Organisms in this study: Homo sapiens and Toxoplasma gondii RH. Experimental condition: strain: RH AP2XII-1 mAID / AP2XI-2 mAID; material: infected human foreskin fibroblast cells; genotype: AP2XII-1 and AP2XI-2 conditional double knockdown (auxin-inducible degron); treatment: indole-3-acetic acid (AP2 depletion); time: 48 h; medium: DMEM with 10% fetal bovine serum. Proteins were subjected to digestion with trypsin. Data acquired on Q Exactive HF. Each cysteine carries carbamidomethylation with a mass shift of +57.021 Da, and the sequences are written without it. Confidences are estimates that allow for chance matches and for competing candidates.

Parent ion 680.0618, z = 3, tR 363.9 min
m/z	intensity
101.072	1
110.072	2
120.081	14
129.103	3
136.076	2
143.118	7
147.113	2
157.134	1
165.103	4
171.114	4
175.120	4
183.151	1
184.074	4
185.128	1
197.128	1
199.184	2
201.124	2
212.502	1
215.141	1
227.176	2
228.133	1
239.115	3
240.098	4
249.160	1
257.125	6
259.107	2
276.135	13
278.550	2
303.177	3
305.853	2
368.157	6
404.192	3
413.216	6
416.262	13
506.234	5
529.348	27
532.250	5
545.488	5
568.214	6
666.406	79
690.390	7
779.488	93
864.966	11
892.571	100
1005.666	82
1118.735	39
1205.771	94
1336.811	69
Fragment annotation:
* 101.072 = immonium Q
* 110.072 = immonium H
* 120.081 = immonium F
* 143.118 = a2+
* 171.114 = b2+
* 175.120 = y1+
* 201.124 = SL internal
* 227.176 = LL internal
* 257.125 = QQ internal
* 276.135 = FQ internal
* 303.177 = y2+
* 404.192 = FQQ internal
* 416.262 = y3+
* 529.348 = y4+
* 532.250 = FQQQ internal
* 666.406 = y5+
* 779.488 = y6+
* 892.571 = y7+
* 1005.666 = y8+
* 1118.735 = y9+
* 1205.771 = y10+
* 1336.811 = y11+
Ranked matches: {"AVFQQQMSLLLLHILQR": "confident"}
Modified residues: none; Chemical formula: C93H156N26O23S; Error: +3.8 ppm; Intensity explained: 89%; Bond coverage: 12 of 16; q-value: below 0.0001; Taxon: Toxoplasma gondii